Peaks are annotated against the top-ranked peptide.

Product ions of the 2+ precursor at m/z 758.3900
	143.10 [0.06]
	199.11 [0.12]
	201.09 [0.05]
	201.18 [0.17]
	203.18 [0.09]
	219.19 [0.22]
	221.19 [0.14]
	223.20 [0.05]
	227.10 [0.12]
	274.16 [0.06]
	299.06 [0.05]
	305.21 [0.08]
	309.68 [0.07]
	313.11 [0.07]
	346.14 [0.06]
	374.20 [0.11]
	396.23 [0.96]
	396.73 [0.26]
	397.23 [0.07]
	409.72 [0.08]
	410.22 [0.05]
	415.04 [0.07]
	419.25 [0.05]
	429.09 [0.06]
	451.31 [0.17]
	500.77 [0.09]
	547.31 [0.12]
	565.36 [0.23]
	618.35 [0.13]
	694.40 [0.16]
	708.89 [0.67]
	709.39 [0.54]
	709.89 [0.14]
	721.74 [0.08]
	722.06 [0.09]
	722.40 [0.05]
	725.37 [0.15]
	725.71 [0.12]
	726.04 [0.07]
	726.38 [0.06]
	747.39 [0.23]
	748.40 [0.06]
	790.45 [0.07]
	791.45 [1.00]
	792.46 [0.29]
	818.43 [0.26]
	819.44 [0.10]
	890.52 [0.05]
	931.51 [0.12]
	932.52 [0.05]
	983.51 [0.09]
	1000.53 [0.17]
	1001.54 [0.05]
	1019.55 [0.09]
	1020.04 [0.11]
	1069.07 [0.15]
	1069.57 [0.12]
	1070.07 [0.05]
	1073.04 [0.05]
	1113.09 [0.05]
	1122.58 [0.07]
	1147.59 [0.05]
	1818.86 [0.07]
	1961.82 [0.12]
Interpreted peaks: none made
Peptide call: unidentified
Precursor neutral mass: 1514.765 Da

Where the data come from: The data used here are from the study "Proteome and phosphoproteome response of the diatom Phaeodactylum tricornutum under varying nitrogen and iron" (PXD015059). Source species: Phaeodactylum tricornutum. Conditions of this sample: material: cells; fraction: fraction 2. The mass spectrometer was LTQ Orbitrap Velos. Fragment masses are of low resolution, good to about 0.5 m/z.